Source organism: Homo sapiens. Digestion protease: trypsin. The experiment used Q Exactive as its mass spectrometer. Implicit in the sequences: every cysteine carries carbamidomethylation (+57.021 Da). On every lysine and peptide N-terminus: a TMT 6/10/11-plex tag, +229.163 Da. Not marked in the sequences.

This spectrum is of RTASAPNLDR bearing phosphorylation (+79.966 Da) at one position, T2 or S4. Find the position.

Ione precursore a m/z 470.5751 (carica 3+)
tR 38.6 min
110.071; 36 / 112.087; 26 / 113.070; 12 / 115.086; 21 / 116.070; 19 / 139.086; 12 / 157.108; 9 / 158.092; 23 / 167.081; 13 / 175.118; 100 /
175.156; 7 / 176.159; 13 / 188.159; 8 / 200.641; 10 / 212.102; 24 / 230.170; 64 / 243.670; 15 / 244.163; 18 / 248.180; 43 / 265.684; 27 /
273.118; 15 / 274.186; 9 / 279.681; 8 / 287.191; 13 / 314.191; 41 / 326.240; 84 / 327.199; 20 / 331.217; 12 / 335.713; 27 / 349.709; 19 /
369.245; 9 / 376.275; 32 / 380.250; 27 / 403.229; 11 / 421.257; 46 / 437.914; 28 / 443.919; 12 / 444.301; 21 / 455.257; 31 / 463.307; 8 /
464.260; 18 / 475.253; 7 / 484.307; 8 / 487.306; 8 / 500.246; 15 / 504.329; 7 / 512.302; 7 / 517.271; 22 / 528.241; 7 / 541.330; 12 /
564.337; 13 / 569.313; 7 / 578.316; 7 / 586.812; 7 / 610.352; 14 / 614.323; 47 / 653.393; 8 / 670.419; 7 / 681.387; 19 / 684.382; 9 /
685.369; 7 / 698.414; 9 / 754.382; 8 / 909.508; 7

Localized to S4: RTAS[+79.9663]APNLDR. It is S4, and not T2, that fits b2++ at 244.163 and b3++ at 279.681.

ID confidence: 99%
Labelled peaks: 175.118 y1, 230.170 cleaved tag, 614.323 y5, 314.191 b4-H3PO4++, 455.257 b7-H3PO4++, 437.914 p-H3PO4+++, 112.087 R-NH3 immonium, 158.092 y1-NH3, 517.271 y4, 349.709 b5-H3PO4++, 244.163 b2++, 273.118 y2-NH3, 500.246 y4-NH3, 541.330 b3-NH3, 403.229 y3, 157.108 y1-H2O, 698.414 b5-H3PO4, 279.681 b3++, 754.382 y7-H3PO4, 909.508 b7-H3PO4, 569.313 b9-H3PO4++